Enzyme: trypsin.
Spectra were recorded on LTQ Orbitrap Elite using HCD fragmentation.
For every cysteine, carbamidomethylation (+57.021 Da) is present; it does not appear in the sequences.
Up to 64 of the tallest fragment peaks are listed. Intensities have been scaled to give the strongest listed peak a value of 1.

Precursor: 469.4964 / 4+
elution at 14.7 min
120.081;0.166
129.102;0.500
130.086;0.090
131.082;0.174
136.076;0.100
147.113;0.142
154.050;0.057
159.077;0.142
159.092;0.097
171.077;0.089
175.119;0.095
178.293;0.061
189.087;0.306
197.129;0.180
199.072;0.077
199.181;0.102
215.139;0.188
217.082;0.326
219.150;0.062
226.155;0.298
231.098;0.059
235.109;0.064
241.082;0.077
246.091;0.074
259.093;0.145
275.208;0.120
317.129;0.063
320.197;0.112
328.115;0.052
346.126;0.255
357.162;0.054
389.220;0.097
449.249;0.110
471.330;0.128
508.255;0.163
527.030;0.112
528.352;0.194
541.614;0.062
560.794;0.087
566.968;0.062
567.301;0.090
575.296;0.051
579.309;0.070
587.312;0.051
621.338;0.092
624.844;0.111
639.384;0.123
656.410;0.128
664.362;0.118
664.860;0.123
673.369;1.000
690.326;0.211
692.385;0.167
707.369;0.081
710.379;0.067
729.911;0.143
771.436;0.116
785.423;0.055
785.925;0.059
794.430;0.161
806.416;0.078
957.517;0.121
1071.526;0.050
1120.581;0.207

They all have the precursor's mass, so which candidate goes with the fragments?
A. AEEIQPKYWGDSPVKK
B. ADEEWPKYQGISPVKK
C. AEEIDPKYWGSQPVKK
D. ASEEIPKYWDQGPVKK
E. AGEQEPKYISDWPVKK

Option D, ASEEIPKYWDQGPVKK.

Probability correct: 0.99
Peak assignments: 129.102 -> y1-H2O | 130.086 -> y1-NH3 | 131.082 -> a2 | 136.076 -> imm. Y | 147.113 -> y1 | 159.077 -> b2 | 159.092 -> imm. W | 189.087 -> int(SE-CO) | 197.129 -> int(PV) | 199.072 -> int(SE-H2O) | 217.082 -> int(SE) | 226.155 -> int(PK) | 231.098 -> int(EE-CO) | 241.082 -> int(EE-H2O) | 259.093 -> int(EE) | 275.208 -> y2 | 320.197 -> y6-NH3²⁺ | 328.115 -> int(SEE-H2O) | 346.126 -> int(SEE) | 389.220 -> int(PKY) | 449.249 -> y11³⁺ | 471.330 -> y4 | 528.352 -> y5 | 560.794 -> y9²⁺ | 575.296 -> int(PKYW) | 624.844 -> y10²⁺ | 639.384 -> y6-NH3 | 656.410 -> y6 | 664.362 -> y11-H2O²⁺ | 664.860 -> y11-NH3²⁺ | 673.369 -> y11²⁺ | 690.326 -> int(PKYWD) | 729.911 -> y12²⁺ | 771.436 -> y7 | 785.423 -> y13-H2O²⁺ | 785.925 -> y13-NH3²⁺ | 794.430 -> y13²⁺ | 957.517 -> y8 | 1120.581 -> y9